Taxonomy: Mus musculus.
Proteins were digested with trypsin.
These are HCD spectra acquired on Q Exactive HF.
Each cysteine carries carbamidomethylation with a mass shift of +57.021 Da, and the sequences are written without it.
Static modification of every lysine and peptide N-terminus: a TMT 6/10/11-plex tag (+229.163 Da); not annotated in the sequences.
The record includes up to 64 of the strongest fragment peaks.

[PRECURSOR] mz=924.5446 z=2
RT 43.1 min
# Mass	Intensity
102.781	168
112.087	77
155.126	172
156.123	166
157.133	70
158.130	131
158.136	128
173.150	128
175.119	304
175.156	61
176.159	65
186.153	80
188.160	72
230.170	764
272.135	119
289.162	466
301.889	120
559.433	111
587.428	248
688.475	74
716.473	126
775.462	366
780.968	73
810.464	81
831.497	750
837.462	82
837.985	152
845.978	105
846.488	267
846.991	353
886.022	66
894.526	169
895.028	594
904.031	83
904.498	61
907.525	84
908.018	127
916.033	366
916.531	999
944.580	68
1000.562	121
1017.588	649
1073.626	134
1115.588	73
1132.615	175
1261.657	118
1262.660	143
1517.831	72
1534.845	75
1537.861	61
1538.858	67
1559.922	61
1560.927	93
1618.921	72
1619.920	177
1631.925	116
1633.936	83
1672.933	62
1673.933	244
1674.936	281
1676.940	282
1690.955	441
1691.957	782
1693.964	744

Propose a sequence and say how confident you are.
KEDIEKENR
Est. probability: 99%

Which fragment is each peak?
175.119 (y1) | 289.162 (y2) | 775.462 (y4) | 904.498 (y5) | 1017.588 (y6) | 1132.615 (y7) | 1261.657 (y8) | 587.428 (b1) | 716.473 (b2) | 831.497 (b3) | 944.580 (b4) | 1073.626 (b5) | 1559.922 (b7) | 272.135 (y2-NH3) | 1000.562 (y6-NH3) | 1115.588 (y7-NH3) | 559.433 (a1) | 688.475 (a2) | 916.033 (p-NH3++) | 112.087 (R-NH3 immonium) | 230.170 (whole tag) | 1262.660 (y8 isotope) | 1560.927 (b7 isotope)

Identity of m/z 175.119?
m/z 175.119 is identified as y1, representing the last residue (R), charge 1+.

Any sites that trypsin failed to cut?
2, namely after K1 and K6.